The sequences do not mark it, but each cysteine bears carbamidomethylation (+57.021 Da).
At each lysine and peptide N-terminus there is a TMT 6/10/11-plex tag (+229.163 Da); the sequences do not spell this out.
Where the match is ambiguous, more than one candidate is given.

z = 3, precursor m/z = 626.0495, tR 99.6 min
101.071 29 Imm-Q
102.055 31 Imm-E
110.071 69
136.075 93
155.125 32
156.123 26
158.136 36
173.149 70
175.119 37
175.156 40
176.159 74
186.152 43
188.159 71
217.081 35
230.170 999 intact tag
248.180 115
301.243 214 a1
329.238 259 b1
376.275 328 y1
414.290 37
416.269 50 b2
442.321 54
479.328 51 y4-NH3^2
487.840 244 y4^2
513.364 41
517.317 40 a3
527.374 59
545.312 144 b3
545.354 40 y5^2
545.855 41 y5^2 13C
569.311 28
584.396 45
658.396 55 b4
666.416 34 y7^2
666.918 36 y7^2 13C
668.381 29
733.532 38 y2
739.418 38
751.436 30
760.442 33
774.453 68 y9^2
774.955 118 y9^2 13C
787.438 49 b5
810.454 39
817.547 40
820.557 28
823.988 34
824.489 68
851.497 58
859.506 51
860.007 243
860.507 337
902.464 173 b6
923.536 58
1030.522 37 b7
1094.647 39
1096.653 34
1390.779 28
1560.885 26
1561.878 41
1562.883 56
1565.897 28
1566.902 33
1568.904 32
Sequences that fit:
#1 VSEIEDQLKK 99%
Chemical formula: C75[13C]12H149N16[15N]3O25
Precursor error: -1.0 ppm
Matched intensity: 56%
Source protein: Golgb1 protein (Golgb1, B2RWW2)
Protein's organism: Mus musculus
Order taken from the database: none

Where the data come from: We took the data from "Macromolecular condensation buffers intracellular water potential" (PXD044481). organism=Mus musculus. Sample conditions: material: primary lung fibroblasts; tmt channels: control, hypoosmotic, hyperosmotic, low temperature, high temperature (duplicates) mixed in one run. The digesting enzyme was trypsin. Recorded with HCD fragmentation (instrument: Q Exactive).